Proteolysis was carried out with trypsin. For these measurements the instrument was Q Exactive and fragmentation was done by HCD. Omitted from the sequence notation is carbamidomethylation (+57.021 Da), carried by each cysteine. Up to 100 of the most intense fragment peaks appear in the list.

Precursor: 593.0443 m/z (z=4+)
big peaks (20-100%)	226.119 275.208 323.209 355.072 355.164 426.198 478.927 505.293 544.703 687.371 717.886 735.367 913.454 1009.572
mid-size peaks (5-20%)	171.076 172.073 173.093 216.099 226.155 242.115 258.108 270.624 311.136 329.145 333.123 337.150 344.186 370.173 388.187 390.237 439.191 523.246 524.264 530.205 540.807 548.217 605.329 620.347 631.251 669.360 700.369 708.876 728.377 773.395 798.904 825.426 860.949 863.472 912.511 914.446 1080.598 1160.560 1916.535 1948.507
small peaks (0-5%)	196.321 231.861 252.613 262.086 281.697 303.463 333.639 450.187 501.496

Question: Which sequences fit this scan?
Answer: ATSGACTASQPQEAPPKPAEDKK, 99%

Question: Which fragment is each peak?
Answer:
173.093,b2
216.099,int SQ
226.119,int QP
226.155,int PK
242.115,b3-H2O
258.108,int QE
262.086,int CT
275.208,y2
311.136,int QEA-H2O
323.209,int PPK
329.145,int QEA
333.123,int ACT
337.150,int PQE-H2O
344.186,y6^2+
355.164,int PQE
370.173,b5-H2O
388.187,b5
390.237,y3
426.198,int PQEA
478.927,y13^3+
505.293,y9^2+
530.205,b6-H2O
540.807,y10^2+
548.217,b6
605.329,y11^2+
620.347,int PPKPAE
631.251,b7-H2O
669.360,y12^2+
687.371,y6
708.876,y13-H2O^2+
717.886,y13^2+
773.395,y14-NH3^2+
825.426,y15^2+
860.949,y16^2+
912.511,y8
1009.572,y9
1080.598,y10

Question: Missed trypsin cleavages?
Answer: 1: after K22.

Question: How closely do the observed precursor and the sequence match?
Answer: The deviation from the calculated m/z of 593.0405 is +6.4 ppm.